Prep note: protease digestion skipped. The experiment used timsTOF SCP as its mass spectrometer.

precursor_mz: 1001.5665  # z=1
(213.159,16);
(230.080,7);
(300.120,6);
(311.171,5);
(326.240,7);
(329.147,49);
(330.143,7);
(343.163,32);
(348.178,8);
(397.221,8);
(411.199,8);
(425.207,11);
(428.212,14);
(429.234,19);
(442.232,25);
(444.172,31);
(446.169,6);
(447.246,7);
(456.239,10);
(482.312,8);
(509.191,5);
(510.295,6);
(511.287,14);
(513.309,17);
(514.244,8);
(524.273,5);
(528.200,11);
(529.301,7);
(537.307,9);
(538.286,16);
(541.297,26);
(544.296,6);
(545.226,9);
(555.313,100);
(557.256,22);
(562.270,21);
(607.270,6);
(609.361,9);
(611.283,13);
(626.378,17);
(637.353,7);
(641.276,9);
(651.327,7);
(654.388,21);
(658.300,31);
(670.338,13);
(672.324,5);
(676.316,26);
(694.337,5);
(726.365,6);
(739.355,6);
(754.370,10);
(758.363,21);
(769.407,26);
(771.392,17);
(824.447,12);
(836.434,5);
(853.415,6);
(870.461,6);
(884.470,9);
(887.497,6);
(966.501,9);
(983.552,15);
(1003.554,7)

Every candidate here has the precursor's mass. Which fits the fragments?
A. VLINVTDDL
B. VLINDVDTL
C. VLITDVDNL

Candidate B.

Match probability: 98%
Marked peaks: 348.18 (y3), 447.25 (y4), 562.27 (y5), 676.32 (y6), 213.16 (b2), 326.24 (b3), 555.31 (b5), 654.39 (b6), 769.41 (b7), 870.46 (b8), 429.23 (y4-H2O), 658.30 (y6-H2O), 771.39 (y7-H2O), 884.47 (y8-H2O), 537.31 (b5-H2O), 538.29 (b5-NH3), 637.35 (b6-NH3), 853.42 (b8-NH3), 626.38 (a6), 983.55 (precursor-H2O), 230.08 (internal ND), 329.15 (internal NDV), 343.16 (internal IND), 442.23 (internal INDV), 444.17 (internal NDVD), 456.24 (internal LIND)